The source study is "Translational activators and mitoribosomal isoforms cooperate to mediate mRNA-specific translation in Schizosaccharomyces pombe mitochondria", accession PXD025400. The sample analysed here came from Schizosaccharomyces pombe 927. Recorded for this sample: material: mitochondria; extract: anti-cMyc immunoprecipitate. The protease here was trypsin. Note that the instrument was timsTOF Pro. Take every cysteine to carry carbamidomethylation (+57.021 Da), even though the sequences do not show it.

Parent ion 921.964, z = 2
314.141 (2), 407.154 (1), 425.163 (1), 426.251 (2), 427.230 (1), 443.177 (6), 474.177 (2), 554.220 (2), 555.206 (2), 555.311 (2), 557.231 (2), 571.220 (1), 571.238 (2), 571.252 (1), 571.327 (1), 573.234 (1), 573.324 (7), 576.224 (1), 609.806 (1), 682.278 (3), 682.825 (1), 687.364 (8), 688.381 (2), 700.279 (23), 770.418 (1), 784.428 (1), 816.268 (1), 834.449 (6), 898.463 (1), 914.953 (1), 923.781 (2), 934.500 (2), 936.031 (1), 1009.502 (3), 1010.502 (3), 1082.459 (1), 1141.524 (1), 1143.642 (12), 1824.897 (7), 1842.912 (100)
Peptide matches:
* PESEQEPLVFNPTEVK	90%
PTMs: none | Molecular formula: C82H127N19O29 | Intensity explained: 77% | Backbone bonds with an ion: 6 of 15 | Taxon: Schizosaccharomyces pombe | Neutral mass: 1841.913 Da | Stretches of unproven order: P1-E4, P7-V9, P12-K16
Ions assigned:
mz,ion
425.163,b4-H2O+
443.177,b4+
555.311,y5-H2O+
571.238,b5+
571.327,internal PLVFN
573.324,y5+
682.278,b6-H2O+
687.364,y6+
700.279,b6+
834.449,y7+
1143.642,y10+
1842.912,parent+